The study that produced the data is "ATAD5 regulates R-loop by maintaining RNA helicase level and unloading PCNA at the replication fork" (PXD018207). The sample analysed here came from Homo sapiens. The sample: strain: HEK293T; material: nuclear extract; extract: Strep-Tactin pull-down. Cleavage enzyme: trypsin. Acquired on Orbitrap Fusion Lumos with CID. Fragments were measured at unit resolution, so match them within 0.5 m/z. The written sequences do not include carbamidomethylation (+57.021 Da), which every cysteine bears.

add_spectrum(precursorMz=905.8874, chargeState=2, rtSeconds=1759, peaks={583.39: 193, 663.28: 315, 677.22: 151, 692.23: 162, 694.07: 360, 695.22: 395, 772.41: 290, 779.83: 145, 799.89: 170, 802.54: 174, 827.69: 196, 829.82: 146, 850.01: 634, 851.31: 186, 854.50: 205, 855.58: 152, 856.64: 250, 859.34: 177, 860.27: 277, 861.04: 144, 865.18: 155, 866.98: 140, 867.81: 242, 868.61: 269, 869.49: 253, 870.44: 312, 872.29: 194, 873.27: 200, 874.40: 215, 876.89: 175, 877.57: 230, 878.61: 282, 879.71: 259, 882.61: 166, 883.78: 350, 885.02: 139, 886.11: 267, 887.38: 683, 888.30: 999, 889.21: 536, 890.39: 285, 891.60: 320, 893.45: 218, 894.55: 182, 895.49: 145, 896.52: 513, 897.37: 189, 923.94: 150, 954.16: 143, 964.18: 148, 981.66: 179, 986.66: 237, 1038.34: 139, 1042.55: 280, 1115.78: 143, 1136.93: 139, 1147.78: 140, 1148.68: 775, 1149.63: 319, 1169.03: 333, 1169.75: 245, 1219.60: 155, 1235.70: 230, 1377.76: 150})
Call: none found